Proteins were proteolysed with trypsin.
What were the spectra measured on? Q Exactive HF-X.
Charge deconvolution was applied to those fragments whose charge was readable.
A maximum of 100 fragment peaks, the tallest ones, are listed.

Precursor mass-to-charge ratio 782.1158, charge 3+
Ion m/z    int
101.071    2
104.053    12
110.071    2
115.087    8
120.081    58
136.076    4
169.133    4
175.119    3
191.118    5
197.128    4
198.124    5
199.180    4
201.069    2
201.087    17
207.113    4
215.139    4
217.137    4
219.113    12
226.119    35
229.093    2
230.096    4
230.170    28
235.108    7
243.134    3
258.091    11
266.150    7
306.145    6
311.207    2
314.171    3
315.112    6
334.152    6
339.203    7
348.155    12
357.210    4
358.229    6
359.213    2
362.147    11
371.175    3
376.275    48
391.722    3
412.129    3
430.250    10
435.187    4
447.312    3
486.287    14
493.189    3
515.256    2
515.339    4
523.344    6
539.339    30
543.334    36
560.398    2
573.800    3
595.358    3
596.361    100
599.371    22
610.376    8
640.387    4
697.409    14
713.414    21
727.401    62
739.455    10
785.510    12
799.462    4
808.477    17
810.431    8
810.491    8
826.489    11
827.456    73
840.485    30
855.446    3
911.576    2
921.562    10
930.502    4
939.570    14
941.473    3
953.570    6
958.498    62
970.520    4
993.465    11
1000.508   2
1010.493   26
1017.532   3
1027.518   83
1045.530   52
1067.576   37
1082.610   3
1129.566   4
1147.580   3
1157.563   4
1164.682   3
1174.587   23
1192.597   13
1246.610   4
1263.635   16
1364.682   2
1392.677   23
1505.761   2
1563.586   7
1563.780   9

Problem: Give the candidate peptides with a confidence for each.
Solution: (+229.16)-EALPVSLPQIPC(+57.02)LSSFK(+229.16)
P(correct): 0.99

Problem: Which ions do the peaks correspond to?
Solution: [(101.071, "imm Q"), (120.081, "imm F"), (230.170, "tag ion"), (339.203, "int(LPQ)"), (359.213, "b1"), (371.175, "int(IPC(+57.02))"), (376.275, "y1"), (430.250, "b2"), (515.339, "a3"), (523.344, "y2"), (543.334, "b3"), (610.376, "y3"), (640.387, "b4"), (697.409, "y4"), (739.455, "b5"), (808.477, "b6-H2O"), (810.491, "y5"), (826.489, "b6"), (911.576, "a7"), (921.562, "b7-H2O"), (939.570, "b7"), (970.520, "y6"), (1067.576, "y7"), (1164.682, "b9")]

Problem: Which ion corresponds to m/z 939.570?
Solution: Peak m/z 939.570 -> b7: the first 7 residues (EALPVSL), charge 1+.

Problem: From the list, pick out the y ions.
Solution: y1, y2, y3, y4, y5, y6 and y7.